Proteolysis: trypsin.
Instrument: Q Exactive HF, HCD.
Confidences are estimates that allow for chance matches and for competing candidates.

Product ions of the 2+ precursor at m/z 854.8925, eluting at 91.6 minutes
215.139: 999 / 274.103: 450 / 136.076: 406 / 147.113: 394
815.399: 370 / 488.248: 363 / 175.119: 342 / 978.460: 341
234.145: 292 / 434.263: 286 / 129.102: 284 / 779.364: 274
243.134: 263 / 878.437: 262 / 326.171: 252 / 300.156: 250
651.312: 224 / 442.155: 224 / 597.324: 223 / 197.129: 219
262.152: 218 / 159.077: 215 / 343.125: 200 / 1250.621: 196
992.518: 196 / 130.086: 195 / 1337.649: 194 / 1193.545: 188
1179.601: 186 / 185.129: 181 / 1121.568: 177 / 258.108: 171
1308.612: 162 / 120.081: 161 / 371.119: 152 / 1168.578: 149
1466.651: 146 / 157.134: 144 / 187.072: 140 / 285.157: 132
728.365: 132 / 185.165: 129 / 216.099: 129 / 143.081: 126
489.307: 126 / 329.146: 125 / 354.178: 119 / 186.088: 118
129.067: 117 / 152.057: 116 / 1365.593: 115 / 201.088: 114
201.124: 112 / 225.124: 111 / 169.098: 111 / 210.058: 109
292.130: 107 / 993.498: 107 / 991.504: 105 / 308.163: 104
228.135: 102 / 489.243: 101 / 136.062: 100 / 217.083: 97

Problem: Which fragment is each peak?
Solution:
y1-H2O	129.102
y1-NH3	130.086
imm. Y	136.076
y1	147.113
a2	215.139
b2-H2O	225.124
y2	234.145
b2	243.134
int(TGD)	274.103
b3-H2O	326.171
y4	434.263
y5	597.324
y6	728.365
y7	815.399
y8	978.460
y10	1193.545
y12	1365.593
y13	1466.651

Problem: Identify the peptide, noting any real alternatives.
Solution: {"EITGDSQYSMYSLSK": "99%"}
Probable co-eluting peptide: LADASEELVQYPESR (2+, m/z 853.92): y1 175.119, b2 185.129, y2 262.152, b3 300.156, y4 488.248, y5 651.312, y6 779.364, y7 878.437